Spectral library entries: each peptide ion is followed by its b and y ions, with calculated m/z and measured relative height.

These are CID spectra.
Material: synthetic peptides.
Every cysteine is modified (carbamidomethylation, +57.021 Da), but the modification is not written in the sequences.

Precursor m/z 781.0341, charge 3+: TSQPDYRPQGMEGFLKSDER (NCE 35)
- {304.162, 24%} y2
- {317.146, 1%} b3
- {447.738, 2%} y7^2
- {476.248, 3%} y8^2
- {506.221, 4%} y4
- {529.225, 2%} b5
- {540.770, 1%} y9^2
- {631.285, 1%} b11^2
- {634.315, 6%} y5
- {634.801, 1%} y11^2
- {692.289, 2%} b6
- {695.806, 3%} b12^2
- {698.830, 2%} y12^2
- {747.400, 10%} y6
- {825.407, 2%} y14^2
- {848.390, 1%} b7
- {854.393, 4%} b15^2
- {894.468, 1%} y7
- {906.939, 39%} y15^2
- {918.441, 2%} b16^2
- {951.489, 3%} y8
- {964.452, 4%} y16^2
- {1012.978, 100%} y17^2
- {1019.470, 97%} b18^2
- {1077.008, 3%} y18^2
- {1080.532, 2%} y9
- {1083.992, 4%} b19^2
- {1120.524, 2%} y19^2
- {1390.606, 2%} b12

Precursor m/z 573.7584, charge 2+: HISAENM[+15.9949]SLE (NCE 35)
- {251.150, 2%} b2
- {261.145, 10%} y2
- {338.182, 1%} b3
- {348.177, 7%} y3
- {400.174, 5%} b7^2
- {409.219, 2%} b4
- {443.690, 12%} b8^2
- {495.212, 4%} y4
- {500.232, 100%} b9^2
- {538.262, 13%} b5
- {609.255, 11%} y5
- {652.305, 5%} b6
- {738.297, 2%} y6
- {799.340, 16%} b7
- {809.335, 1%} y7
- {886.372, 26%} b8
- {999.456, 58%} b9

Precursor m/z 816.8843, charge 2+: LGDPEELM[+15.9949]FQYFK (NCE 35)
- {286.140, 2%} b3
- {294.181, 4%} y2
- {457.245, 13%} y3
- {512.235, 4%} b5
- {585.303, 7%} y4
- {641.278, 11%} b6
- {674.318, 100%} y10^2
- {731.832, 11%} y11^2
- {732.372, 22%} y5
- {754.362, 12%} b7
- {760.342, 6%} y12^2
- {879.407, 17%} y6
- {901.397, 7%} b8
- {992.491, 18%} y7
- {1048.466, 5%} b9
- {1121.534, 13%} y8
- {1176.524, 7%} b10
- {1250.576, 3%} y9
- {1339.588, 5%} b11
- {1347.629, 7%} y10
- {1486.656, 4%} b12

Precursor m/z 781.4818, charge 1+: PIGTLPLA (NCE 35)
- {268.166, 16%} b3
- {300.192, 21%} y3
- {369.213, 18%} b4
- {413.276, 13%} y4
- {482.297, 100%} b5
- {514.324, 1%} y5
- {571.345, 3%} y6
- {579.350, 4%} b6
- {684.429, 2%} y7
- {692.434, 30%} b7

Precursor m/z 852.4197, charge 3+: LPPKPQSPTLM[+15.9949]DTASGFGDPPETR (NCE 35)
- {276.167, 3%} y2
- {502.262, 2%} y4
- {599.315, 86%} y5
- {603.831, 1%} b11^2
- {661.403, 5%} b6
- {711.869, 2%} b13^2
- {714.342, 3%} y6
- {747.387, 9%} b14^2
- {748.435, 5%} b7
- {771.363, 9%} y7
- {790.903, 4%} b15^2
- {805.362, 2%} y15^2
- {819.414, 5%} b16^2
- {892.948, 11%} b17^2
- {904.412, 2%} y17^2
- {918.432, 6%} y8
- {921.459, 3%} b18^2
- {946.536, 5%} b9
- {947.928, 7%} y18^2
- {975.453, 11%} y9
- {978.972, 100%} b19^2
- {1059.620, 2%} b10
- {1060.484, 4%} y20^2
- {1062.485, 13%} y10
- {1133.522, 4%} y11
- {1140.546, 6%} b22^2
- {1173.057, 10%} y22^2
- {1191.070, 1%} b23^2
- {1234.570, 2%} y12
- {1349.597, 1%} y13

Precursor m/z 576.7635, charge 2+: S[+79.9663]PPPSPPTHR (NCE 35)
- {175.119, 1%} y1
- {265.058, 2%} b2
- {396.212, 2%} y7^2
- {444.738, 48%} y8^2
- {489.708, 1%} b9^2
- {493.264, 100%} y9^2
- {510.278, 2%} y4
- {546.196, 9%} b5
- {607.331, 20%} y5
- {791.416, 29%} y7
- {888.469, 2%} y8
- {978.408, 1%} b9

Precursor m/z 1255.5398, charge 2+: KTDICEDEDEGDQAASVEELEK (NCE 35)
- {389.239, 7%} y3
- {458.261, 6%} b4
- {518.282, 14%} y4
- {618.292, 5%} b5
- {638.307, 1%} y12^2
- {647.325, 39%} y5
- {702.828, 2%} y13^2
- {746.393, 17%} y6
- {747.334, 17%} b6
- {760.342, 2%} y14^2
- {803.812, 3%} b14^2
- {833.425, 59%} y7
- {839.331, 2%} b15^2
- {862.361, 52%} b7
- {882.376, 2%} y16^2
- {904.462, 43%} y8
- {932.381, 5%} b17^2
- {946.898, 1%} y17^2
- {975.499, 33%} y9
- {991.404, 23%} b8
- {996.902, 4%} b18^2
- {1026.913, 2%} y18^2
- {1061.424, 5%} b19^2
- {1103.558, 86%} y10
- {1106.431, 89%} b9
- {1117.966, 3%} b20^2
- {1140.969, 1%} y20^2
- {1182.487, 8%} b21^2
- {1191.492, 13%} y21^2
- {1218.585, 18%} y11
- {1235.473, 35%} b10
- {1275.606, 49%} y12
- {1292.495, 7%} b11
- {1404.649, 85%} y13
- {1407.522, 100%} b12
- {1519.676, 38%} y14
- {1535.580, 22%} b13
- {1606.617, 27%} b14
- {1648.718, 50%} y15
- {1677.654, 45%} b15
- {1763.745, 29%} y16
- {1764.687, 27%} b16
- {1863.755, 26%} b17
- {1892.788, 11%} y17
- {1992.797, 16%} b18

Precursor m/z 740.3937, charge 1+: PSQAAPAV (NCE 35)
- {286.176, 6%} y3
- {313.151, 23%} b3
- {357.213, 5%} y4
- {384.188, 14%} b4
- {455.225, 100%} b5
- {552.278, 6%} b6
- {556.309, 2%} y6
- {623.315, 16%} b7

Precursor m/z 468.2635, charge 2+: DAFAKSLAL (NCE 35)
- {132.102, 1%} y1
- {187.071, 32%} b2
- {203.139, 16%} y2
- {316.223, 3%} y3
- {334.140, 45%} b3
- {375.231, 85%} y7^2
- {402.716, 14%} b8^2
- {403.255, 18%} y4
- {405.177, 24%} b4
- {410.750, 2%} y8^2
- {531.350, 35%} y5
- {533.272, 7%} b5
- {602.387, 100%} y6
- {620.304, 2%} b6
- {733.388, 26%} b7
- {749.456, 96%} y7
- {804.425, 80%} b8

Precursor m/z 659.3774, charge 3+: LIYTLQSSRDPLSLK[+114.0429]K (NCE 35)
- {227.175, 4%} b2
- {400.255, 6%} y6^2
- {491.286, 1%} b4
- {502.335, 1%} y3
- {535.819, 1%} y8^2
- {579.336, 3%} y9^2
- {589.367, 7%} y4
- {604.370, 1%} b5
- {622.852, 6%} y10^2
- {637.841, 2%} b11^2
- {686.881, 12%} y11^2
- {694.383, 1%} b12^2
- {702.451, 1%} y5
- {743.423, 5%} y12^2
- {793.947, 15%} y13^2
- {799.504, 4%} y6
- {875.478, 100%} y14^2
- {914.531, 2%} y7
- {915.510, 2%} b15^2
- {932.020, 2%} y15^2
- {1177.621, 2%} b10

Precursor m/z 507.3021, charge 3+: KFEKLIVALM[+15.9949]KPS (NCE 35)
- {203.103, 25%} y2
- {239.620, 3%} y4^2
- {276.171, 11%} b2
- {296.162, 8%} y5^2
- {323.700, 3%} b5^2
- {331.198, 12%} y3
- {331.681, 8%} y6^2
- {380.242, 19%} b6^2
- {381.215, 19%} y7^2
- {405.213, 16%} b3
- {429.776, 28%} b7^2
- {437.757, 6%} y8^2
- {465.295, 17%} b8^2
- {478.233, 69%} y4
- {521.837, 5%} b9^2
- {533.308, 9%} b4
- {558.346, 6%} y10^2
- {591.317, 45%} y5
- {595.354, 6%} b10^2
- {622.868, 16%} y11^2
- {646.392, 36%} b5
- {659.402, 27%} b11^2
- {662.354, 84%} y6
- {696.402, 100%} y12^2
- {707.928, 30%} b12^2
- {759.476, 16%} b6
- {761.423, 38%} y7
- {858.545, 8%} b7
- {874.507, 5%} y8
- {929.582, 3%} b8
- {1189.701, 3%} b10

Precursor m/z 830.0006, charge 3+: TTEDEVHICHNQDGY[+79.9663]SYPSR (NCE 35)
- {359.204, 31%} y3
- {426.668, 2%} y6^2
- {447.172, 8%} b4
- {455.179, 3%} y7^2
- {522.267, 10%} y4
- {543.232, 2%} b9^2
- {576.215, 10%} b5
- {576.721, 6%} y9^2
- {609.299, 26%} y5
- {611.761, 10%} b10^2
- {633.743, 4%} y10^2
- {668.783, 22%} b11^2
- {675.283, 10%} b6
- {702.272, 27%} y11^2
- {732.812, 31%} b12^2
- {782.288, 46%} y12^2
- {790.326, 64%} b13^2
- {812.342, 94%} b7
- {838.830, 4%} y13^2
- {852.329, 7%} y6
- {907.359, 100%} y14^2
- {909.350, 65%} y7
- {925.426, 26%} b8
- {940.351, 25%} b15^2
- {956.893, 37%} y15^2
- {983.867, 7%} b16^2
- {1021.415, 17%} y16^2
- {1024.377, 40%} y8
- {1065.399, 11%} b17^2
- {1078.928, 43%} y17^2
- {1085.457, 20%} b9
- {1113.925, 3%} b18^2
- {1143.449, 36%} y18^2
- {1157.441, 2%} b19^2
- {1193.973, 9%} y19^2
- {1222.516, 10%} b10
- {1266.479, 13%} y10
- {1403.538, 4%} y11
- {1563.568, 3%} y12
- {1579.644, 2%} b13